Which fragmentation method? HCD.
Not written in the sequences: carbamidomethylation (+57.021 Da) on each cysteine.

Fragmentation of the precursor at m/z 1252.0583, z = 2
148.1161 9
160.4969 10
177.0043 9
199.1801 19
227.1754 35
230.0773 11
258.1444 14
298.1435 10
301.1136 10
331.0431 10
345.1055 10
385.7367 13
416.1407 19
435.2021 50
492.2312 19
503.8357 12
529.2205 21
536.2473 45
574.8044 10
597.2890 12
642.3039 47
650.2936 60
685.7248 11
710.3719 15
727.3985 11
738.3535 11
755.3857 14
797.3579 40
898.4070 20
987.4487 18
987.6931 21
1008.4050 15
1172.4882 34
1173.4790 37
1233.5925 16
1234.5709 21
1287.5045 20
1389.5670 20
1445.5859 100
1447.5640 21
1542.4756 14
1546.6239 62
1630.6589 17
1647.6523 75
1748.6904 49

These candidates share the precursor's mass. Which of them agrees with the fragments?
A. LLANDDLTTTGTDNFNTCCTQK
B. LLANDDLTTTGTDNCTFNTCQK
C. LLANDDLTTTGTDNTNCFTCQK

Chosen: B (LLANDDLTTTGTDNCTFNTCQK). Count of matched b and y ions: 10 for A, 14 for B and 11 for C.

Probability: 0.99
Peak assignments: 435.2021 (y3+), 536.2473 (y4+), 650.2936 (y5+), 797.3579 (y6+), 898.4070 (y7+), 1172.4882 (y9+), 1287.5045 (y10+), 1445.5859 (y12+), 1546.6239 (y13+), 1647.6523 (y14+), 1748.6904 (y15+), 227.1754 (b2+), 642.3039 (b6+), 755.3857 (b7+), 258.1444 (y2-NH3+), 1630.6589 (y14-NH3+), 738.3535 (b7-NH3+), 199.1801 (a2+), 727.3985 (a7+), 230.0773 (internal ND), 301.1136 (internal AND), 345.1055 (internal NDD), 416.1407 (internal ANDD)